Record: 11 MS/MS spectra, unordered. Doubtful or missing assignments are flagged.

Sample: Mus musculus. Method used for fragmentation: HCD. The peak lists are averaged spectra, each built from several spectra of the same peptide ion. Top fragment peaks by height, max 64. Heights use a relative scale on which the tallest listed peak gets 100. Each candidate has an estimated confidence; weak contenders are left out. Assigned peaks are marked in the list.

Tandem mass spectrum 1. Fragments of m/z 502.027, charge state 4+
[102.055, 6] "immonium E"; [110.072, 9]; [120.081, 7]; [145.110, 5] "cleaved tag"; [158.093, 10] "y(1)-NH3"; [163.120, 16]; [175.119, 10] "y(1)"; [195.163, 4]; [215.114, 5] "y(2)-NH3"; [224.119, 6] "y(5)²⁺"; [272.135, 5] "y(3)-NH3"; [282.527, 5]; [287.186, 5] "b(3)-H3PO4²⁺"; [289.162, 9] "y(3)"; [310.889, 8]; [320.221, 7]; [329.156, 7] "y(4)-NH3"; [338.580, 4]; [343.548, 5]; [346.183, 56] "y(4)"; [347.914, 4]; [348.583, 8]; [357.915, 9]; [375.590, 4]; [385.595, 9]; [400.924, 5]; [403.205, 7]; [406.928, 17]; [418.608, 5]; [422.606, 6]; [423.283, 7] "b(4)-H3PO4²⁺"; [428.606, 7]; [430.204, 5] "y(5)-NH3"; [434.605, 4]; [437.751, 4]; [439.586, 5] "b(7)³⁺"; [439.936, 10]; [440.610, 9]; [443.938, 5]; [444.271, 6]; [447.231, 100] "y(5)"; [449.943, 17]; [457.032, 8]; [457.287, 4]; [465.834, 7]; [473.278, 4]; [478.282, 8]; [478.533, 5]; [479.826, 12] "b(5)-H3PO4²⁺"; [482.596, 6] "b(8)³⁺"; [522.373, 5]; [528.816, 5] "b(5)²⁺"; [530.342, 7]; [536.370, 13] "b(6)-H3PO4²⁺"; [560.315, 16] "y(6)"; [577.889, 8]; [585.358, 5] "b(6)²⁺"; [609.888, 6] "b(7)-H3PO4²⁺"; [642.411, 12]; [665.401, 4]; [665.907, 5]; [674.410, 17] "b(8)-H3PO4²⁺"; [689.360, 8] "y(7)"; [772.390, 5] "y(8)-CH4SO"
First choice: (itraq4)-K(itraq4)SS(ph)K(itraq4)LIM(ox)ELTGGGR, 50%; alternatively (itraq4)-K(itraq4)S(ph)SK(itraq4)LIM(ox)ELTGGGR, 45%
These differ only in where the modification sits.

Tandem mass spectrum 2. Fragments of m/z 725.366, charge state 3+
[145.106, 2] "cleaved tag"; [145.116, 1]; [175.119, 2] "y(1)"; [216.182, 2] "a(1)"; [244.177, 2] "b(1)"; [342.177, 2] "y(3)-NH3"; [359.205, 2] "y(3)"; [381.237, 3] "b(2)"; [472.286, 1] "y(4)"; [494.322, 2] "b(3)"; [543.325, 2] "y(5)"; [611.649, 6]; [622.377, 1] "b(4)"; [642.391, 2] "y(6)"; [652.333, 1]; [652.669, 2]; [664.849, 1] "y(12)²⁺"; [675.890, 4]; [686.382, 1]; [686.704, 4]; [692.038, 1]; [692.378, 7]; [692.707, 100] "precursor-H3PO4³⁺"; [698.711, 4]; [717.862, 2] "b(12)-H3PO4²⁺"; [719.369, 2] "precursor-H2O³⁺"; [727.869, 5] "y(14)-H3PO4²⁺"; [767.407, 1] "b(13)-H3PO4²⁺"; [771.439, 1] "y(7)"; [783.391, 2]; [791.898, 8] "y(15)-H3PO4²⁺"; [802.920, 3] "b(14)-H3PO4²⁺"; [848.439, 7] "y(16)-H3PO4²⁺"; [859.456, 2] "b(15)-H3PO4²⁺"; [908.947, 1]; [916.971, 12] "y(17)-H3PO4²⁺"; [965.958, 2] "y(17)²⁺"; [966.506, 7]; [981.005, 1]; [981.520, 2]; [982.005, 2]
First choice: (itraq4)-VHIQGS(ph)RGESQEVALPSR, 70%; alternatively (itraq4)-VHIQGSRGES(ph)QEVALPSR, 30%
These differ only in where the modification sits.

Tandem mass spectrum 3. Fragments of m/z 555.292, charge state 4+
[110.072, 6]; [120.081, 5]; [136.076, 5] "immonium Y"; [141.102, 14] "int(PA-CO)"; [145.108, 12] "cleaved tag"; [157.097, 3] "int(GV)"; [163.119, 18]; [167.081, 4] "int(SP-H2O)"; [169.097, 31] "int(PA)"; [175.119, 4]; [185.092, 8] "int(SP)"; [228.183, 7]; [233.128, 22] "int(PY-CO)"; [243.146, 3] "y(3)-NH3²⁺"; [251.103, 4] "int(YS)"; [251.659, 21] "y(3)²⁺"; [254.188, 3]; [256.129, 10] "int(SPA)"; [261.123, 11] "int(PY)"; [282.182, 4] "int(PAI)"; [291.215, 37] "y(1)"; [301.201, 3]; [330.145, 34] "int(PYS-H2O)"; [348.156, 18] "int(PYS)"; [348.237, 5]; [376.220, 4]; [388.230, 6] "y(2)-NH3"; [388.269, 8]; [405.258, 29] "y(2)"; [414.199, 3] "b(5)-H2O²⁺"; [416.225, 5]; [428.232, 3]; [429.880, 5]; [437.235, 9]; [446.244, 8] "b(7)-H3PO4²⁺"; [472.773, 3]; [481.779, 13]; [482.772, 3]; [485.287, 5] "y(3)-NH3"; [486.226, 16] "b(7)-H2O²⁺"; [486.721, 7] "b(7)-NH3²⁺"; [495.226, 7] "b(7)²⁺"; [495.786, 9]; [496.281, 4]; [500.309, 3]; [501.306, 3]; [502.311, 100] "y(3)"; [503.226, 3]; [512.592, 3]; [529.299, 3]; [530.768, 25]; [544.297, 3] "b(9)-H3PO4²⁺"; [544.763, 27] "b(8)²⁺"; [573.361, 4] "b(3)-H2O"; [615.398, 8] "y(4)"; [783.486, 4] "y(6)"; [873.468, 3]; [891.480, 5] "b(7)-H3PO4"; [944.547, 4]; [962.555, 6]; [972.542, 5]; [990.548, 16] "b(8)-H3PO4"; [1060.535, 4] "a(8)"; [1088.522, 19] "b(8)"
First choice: (itraq4)-K(itraq4)SSSS(ph)SGVPYSPAIPNK(itraq4), 30%; alternatively (itraq4)-K(itraq4)SSSSS(ph)GVPYSPAIPNK(itraq4), 20%; alternatively (itraq4)-K(itraq4)SS(ph)SSSGVPYSPAIPNK(itraq4), 20%; alternatively (itraq4)-K(itraq4)SSS(ph)SSGVPYSPAIPNK(itraq4), 15%
These differ only in where the modification sits.

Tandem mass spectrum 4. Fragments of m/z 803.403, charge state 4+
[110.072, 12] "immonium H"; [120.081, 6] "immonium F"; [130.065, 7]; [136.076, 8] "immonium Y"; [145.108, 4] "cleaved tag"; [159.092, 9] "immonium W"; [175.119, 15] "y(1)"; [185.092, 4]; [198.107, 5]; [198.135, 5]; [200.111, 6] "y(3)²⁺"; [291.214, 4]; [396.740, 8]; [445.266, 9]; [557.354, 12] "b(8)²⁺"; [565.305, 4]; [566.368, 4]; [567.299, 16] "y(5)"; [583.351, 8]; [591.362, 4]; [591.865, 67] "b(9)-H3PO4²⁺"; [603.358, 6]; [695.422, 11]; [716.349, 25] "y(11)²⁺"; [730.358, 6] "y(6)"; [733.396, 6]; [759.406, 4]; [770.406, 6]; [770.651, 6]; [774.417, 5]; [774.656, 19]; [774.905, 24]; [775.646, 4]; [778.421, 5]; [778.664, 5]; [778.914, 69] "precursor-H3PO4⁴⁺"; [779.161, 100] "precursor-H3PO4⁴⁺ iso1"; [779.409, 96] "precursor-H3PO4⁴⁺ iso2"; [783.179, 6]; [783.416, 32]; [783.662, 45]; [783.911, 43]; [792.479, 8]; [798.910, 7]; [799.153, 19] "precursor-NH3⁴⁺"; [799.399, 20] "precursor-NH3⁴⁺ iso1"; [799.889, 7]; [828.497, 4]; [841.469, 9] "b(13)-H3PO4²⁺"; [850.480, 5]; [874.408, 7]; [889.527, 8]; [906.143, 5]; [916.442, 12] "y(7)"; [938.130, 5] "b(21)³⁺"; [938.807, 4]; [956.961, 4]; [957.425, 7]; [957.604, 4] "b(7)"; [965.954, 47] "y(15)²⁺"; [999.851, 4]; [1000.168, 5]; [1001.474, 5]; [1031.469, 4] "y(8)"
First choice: (itraq4)-RVPFSLLRS(ph)PSWEPFRDWYPAHSR, 85%

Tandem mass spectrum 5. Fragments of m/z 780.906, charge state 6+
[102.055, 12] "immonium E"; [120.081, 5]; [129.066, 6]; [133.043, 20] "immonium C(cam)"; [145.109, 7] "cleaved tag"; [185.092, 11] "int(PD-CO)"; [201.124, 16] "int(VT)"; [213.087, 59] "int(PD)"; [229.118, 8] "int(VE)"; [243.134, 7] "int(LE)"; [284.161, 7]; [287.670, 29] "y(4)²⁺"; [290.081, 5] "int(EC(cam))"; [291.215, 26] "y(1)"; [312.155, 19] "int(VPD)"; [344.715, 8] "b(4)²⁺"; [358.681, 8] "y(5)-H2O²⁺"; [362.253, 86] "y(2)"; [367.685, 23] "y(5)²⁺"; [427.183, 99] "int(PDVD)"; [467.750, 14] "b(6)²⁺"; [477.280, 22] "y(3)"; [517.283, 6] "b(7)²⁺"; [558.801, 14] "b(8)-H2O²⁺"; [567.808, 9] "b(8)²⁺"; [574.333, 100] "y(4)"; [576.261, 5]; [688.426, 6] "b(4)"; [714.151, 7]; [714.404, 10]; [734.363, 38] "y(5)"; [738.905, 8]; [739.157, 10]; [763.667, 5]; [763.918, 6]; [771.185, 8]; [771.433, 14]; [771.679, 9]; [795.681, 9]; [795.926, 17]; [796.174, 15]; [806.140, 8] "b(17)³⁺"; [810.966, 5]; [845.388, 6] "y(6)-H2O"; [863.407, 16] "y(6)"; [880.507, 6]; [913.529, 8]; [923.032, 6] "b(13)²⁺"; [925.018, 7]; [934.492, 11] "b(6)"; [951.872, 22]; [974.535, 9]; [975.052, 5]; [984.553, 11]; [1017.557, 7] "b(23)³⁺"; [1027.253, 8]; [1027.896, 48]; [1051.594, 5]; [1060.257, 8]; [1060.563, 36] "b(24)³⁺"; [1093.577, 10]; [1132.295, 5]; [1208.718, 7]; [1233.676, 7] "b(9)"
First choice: (itraq4)-VK(itraq4)GDMDVTVPK(itraq4)LEGELK(itraq4)GPS(ph)VDVEVPDVDLEC(cam)PDAK(itraq4), 85%

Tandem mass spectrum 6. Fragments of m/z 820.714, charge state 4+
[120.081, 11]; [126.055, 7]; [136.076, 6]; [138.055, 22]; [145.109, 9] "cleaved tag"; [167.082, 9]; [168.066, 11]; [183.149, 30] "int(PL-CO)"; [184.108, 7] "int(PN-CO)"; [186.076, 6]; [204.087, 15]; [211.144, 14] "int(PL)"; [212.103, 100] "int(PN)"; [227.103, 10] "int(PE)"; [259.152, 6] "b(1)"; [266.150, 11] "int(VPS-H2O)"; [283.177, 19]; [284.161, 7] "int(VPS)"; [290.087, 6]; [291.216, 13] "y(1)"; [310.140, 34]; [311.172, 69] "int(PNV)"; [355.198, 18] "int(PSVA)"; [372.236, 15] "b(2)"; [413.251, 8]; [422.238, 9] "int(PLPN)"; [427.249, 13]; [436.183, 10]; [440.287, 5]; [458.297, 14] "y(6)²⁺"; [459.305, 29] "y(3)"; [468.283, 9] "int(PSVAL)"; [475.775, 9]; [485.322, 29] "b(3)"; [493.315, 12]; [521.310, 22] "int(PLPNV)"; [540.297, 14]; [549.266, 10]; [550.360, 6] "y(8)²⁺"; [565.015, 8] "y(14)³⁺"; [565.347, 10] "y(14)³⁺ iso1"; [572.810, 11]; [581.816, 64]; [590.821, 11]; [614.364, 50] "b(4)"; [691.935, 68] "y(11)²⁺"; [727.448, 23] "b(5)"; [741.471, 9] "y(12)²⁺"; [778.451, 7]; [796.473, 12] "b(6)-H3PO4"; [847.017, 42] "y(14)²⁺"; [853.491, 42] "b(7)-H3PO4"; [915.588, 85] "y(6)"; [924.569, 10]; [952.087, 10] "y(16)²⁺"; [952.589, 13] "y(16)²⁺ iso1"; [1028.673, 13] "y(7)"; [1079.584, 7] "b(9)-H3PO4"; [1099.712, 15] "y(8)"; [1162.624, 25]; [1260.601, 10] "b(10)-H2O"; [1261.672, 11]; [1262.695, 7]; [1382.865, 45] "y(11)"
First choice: (itraq4)-NLLEIS(ph)GPETVPLPNVPSVALPSK(itraq4)PAK(itraq4), 99%

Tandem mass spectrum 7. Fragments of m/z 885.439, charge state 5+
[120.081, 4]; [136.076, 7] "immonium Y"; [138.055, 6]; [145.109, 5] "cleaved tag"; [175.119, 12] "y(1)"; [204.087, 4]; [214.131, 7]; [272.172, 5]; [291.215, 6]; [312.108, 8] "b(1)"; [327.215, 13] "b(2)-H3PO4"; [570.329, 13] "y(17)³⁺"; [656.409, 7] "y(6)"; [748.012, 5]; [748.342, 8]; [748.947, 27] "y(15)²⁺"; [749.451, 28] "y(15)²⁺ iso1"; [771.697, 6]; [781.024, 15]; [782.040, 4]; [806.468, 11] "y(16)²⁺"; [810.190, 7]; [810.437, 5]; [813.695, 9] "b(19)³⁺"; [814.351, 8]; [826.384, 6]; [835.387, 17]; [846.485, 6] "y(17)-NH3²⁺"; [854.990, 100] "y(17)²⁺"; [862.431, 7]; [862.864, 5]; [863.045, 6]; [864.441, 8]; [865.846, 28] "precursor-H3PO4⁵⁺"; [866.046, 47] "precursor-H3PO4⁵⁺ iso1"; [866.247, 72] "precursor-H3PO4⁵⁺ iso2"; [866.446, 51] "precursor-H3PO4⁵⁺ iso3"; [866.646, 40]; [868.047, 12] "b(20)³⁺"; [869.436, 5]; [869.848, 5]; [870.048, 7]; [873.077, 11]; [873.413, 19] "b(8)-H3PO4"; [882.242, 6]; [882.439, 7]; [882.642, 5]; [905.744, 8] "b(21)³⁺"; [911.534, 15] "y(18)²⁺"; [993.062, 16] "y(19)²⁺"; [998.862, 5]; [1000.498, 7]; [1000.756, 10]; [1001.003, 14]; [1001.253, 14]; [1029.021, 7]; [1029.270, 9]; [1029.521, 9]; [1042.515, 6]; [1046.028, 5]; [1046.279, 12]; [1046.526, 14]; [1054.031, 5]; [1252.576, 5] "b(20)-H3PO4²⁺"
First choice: (itraq4)-S(ph)LGSGESESESRPGK(itraq4)YC(cam)C(cam)VYLPDGTASLALARPGLTIR, 85%

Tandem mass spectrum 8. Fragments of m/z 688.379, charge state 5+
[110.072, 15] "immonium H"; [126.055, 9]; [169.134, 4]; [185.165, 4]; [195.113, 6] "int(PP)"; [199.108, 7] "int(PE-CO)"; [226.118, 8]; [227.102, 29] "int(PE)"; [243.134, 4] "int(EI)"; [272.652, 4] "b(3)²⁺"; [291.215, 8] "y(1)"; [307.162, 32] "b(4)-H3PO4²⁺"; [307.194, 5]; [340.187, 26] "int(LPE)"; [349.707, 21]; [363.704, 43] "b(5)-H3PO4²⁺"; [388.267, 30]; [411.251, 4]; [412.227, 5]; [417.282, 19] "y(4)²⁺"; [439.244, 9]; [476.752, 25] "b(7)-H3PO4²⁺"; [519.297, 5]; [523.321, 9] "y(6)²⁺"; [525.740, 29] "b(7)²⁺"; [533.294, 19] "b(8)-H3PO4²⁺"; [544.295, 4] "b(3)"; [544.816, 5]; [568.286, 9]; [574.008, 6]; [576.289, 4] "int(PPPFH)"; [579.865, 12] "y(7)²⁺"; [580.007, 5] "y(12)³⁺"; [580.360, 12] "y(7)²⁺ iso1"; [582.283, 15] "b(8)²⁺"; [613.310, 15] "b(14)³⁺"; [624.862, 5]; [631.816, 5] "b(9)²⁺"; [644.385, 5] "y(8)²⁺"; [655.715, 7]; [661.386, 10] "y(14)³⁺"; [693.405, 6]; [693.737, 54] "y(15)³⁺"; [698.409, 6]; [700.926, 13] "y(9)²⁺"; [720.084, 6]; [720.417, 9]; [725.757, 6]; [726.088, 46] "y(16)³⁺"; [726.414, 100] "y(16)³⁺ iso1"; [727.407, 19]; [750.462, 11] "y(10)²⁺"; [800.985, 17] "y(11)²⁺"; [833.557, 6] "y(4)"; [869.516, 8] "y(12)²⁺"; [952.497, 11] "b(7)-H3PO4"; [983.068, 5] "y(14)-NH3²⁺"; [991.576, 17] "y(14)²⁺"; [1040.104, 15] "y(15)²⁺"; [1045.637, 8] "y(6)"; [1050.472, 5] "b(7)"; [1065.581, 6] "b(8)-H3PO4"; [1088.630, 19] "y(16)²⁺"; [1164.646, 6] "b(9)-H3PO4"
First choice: (itraq4)-RENS(ph)LPEIVPPPFHTVLELPDNK(itraq4)RK(itraq4), 99%

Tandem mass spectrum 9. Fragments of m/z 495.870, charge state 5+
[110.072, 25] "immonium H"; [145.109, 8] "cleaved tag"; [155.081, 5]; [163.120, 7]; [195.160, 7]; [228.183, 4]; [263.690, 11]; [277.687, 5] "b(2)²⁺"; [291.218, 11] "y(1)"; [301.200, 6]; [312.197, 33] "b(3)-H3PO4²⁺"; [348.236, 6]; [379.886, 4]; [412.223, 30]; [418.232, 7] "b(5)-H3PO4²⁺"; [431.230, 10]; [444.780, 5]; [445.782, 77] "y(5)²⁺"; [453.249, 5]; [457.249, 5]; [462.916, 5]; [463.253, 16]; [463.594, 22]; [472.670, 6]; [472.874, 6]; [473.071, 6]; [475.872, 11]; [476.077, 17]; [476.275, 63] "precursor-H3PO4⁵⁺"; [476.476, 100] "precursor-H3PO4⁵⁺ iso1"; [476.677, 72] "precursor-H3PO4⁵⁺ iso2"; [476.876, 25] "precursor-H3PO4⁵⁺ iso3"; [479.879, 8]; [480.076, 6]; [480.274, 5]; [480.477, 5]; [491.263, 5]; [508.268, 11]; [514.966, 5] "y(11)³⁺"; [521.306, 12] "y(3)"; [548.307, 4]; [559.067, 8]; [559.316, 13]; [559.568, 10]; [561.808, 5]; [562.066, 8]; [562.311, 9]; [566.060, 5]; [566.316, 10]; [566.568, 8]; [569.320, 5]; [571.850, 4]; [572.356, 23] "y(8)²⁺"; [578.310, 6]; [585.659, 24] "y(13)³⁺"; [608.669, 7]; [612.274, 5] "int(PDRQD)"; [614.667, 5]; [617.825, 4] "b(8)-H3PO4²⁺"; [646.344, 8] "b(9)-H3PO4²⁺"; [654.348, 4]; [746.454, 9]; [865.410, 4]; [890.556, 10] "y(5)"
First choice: (itraq4)-K(itraq4)HS(ph)PDRQDGPVPK(itraq4)TEK(itraq4), 99%

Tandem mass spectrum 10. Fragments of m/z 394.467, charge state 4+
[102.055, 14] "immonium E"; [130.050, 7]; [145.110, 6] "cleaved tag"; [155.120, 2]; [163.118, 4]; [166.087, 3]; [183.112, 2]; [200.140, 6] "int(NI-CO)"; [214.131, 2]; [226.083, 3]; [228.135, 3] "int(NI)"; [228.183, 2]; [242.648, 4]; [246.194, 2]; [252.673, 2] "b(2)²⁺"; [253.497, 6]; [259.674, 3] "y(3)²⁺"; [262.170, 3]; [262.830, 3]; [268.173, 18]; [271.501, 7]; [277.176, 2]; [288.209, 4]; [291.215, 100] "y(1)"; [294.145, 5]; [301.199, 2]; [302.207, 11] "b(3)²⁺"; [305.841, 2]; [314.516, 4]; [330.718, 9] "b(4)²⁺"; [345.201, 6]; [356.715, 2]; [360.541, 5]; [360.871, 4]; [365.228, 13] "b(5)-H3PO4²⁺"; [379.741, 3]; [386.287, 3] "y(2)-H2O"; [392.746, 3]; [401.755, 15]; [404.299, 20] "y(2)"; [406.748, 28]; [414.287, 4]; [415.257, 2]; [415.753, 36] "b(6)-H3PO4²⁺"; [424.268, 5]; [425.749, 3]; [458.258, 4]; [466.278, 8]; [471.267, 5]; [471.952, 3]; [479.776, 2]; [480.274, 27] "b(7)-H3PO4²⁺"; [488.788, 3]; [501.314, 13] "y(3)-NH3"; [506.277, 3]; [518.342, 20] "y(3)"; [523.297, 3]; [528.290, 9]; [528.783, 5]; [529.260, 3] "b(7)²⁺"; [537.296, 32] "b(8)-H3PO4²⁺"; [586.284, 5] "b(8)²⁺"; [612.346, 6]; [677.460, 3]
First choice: (itraq4)-SK(itraq4)VGS(ph)TENIK(itraq4), 80%

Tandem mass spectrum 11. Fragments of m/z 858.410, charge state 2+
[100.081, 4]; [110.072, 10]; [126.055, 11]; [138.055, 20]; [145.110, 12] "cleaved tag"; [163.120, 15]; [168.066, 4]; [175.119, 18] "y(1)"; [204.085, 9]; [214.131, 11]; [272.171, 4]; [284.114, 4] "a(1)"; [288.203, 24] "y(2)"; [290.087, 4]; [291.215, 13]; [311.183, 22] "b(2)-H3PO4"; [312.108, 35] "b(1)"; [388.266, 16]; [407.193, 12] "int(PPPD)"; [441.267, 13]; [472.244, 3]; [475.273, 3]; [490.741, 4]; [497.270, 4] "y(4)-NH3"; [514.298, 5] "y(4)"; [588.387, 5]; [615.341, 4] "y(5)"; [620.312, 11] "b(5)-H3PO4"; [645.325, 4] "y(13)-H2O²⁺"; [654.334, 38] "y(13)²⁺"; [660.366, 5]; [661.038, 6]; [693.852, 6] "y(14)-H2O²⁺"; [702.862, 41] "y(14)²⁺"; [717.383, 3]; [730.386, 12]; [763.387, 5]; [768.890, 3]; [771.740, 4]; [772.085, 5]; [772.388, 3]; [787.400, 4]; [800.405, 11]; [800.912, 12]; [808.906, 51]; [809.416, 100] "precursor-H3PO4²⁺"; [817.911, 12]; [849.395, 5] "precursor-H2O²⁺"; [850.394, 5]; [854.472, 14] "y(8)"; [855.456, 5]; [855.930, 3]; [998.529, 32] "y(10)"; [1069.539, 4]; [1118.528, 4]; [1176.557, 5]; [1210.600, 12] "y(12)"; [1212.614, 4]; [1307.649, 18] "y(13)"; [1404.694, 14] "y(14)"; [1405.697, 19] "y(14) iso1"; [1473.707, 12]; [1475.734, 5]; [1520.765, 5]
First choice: (itraq4)-S(ph)PPPDGSPAATPEIR, 99%